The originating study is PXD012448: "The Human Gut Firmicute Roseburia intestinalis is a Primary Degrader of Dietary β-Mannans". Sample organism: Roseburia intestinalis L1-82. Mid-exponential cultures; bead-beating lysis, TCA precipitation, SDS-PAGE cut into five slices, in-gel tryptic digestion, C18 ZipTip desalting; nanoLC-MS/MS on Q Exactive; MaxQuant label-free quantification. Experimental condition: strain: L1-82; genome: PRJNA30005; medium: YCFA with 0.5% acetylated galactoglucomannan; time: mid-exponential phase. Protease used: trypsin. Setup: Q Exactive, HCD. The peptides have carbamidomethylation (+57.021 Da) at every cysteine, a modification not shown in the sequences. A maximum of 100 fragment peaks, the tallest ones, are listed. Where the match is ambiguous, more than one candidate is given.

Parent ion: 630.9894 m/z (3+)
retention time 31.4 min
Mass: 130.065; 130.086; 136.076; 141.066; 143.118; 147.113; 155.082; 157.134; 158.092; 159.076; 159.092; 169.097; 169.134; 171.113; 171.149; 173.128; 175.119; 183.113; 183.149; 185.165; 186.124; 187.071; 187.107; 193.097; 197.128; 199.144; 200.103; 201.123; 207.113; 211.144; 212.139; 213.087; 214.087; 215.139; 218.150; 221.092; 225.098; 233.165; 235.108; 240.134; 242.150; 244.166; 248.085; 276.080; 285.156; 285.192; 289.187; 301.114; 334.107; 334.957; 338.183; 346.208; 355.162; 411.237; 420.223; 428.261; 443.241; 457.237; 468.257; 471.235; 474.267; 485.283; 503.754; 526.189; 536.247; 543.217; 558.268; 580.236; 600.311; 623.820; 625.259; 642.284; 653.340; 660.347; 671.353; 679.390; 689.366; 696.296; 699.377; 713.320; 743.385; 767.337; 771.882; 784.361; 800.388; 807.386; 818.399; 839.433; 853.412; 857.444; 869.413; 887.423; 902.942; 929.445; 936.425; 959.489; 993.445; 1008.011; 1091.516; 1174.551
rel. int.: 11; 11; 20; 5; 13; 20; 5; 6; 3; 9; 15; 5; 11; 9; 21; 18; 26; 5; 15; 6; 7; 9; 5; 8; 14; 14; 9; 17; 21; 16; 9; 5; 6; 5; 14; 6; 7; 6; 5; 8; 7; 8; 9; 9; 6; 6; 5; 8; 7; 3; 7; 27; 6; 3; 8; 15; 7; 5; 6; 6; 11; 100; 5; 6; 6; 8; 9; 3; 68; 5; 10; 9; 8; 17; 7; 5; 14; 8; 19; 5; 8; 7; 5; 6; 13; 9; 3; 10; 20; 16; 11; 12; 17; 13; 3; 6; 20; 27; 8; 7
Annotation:
175.119 y1 +R
428.261 y4 +PGV
485.283 y5 +G
600.311 y6 +D
699.377 y7 +V
857.444 y9 +GT
221.092 b2 +GY
471.235 b4 +IH
558.268 b5 +S
671.353 b6 +L
800.388 b7 +E
887.423 b8 +S
1091.516 b10 +FG
158.092 y1-NH3
411.237 y4-NH3
468.257 y5-NH3
839.433 y9-H2O
420.223 y9-H2O++
653.340 b6-H2O
869.413 b8-H2O
1174.551 b11-H2O
193.097 a2
443.241 a4
338.183 internal-IHS
136.076 imm. Y
Peptide: GYIHSLESFGTVDGPGVR [good, 90%]
Formula: C84H127N23O27 | Mass error: +10.1 ppm | Intensity explained: 36% | Backbone bonds with an ion: 13 of 17 | Species: Roseburia intestinalis | Order not fixed by the main ion series: G1-Y2, I3-H4, P15-V17
Likely co-fragmented peptide: AGNDANVAALGEM[Oxidation]WQGAAK (3+), giving y1 147.113, y2 218.150, y3 289.187, y4 346.208, y5 474.267, b6 543.217, b7 642.284, y6 660.347, b8 713.320, b9 784.361, y7 807.386, y8 936.425, y9 993.445